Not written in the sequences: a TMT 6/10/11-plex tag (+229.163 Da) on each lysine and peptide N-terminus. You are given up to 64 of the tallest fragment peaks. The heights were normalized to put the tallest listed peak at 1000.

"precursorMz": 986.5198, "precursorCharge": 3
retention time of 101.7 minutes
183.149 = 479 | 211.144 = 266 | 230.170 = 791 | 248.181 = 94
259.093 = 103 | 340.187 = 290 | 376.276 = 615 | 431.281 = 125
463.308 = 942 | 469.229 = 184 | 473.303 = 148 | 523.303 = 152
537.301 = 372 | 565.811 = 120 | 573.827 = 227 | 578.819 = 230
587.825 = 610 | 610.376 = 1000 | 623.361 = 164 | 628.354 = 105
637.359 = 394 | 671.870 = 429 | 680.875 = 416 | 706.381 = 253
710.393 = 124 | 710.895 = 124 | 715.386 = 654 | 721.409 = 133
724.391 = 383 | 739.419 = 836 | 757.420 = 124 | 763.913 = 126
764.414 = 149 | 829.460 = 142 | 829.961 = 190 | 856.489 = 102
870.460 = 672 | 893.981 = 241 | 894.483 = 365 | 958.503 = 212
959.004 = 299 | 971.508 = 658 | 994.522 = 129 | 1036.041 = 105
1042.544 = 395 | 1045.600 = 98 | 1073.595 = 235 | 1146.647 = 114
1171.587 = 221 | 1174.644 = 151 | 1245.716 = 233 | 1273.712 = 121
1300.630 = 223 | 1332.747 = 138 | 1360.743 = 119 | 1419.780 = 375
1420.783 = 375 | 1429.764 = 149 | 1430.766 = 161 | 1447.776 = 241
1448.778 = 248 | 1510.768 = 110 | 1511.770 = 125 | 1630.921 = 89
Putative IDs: {"SRPGFVAETVSSPIEEATMEFSK": "99%"}
Mods: only the fixed ones | Molecular formula: C125[13C]8H211N29[15N]2O42S | Theoretical neutral mass: 2956.5258 Da | Error: +4.0 ppm | Intensity explained: 91% | Source protein: Microtubule-associated protein futsch (futsch, Q9W596) | Protein's organism: Drosophila melanogaster
Matched peaks:
y1 376.28
y2 463.31
y3 610.38
y4 739.42
y5 870.46
y6 971.51
y7 1042.54
y8 1171.59
y9 1300.63
y11 1510.77
b2 473.30
b8 1073.60
b8++ 537.30
b9 1174.64
b9++ 587.83
b10 1273.71
b10++ 637.36
b11 1360.74
b11++ 680.88
b12 1447.78
b12++ 724.39
b14++ 829.46
b15++ 893.98
b16++ 958.50
y4-H2O 721.41
b5-NH3 757.42
b6-NH3 856.49
b9-H2O++ 578.82
b10-H2O++ 628.35
b11-H2O++ 671.87
b12-H2O 1429.76
b12-H2O++ 715.39
b13-H2O++ 763.91
b18-NH3++ 1036.04
a8 1045.60
a9 1146.65
a10 1245.72
a11 1332.75
a12 1419.78
PI-CO internal 183.15
PI internal 211.14
EE internal 259.09
PIE internal 340.19
PIEE internal 469.23
intact tag 230.17
b13-H2O++ isotope 764.41
b14++ isotope 829.96
b15++ isotope 894.48
b16++ isotope 959.00
a12 isotope 1420.78
b12-H2O isotope 1430.77
b12 isotope 1448.78
y11 isotope 1511.77

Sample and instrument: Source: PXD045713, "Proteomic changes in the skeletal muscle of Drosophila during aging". Material from Drosophila melanogaster was analysed. Digestion: trypsin. The fragmentation method was HCD, and the measurements were made on Orbitrap Fusion.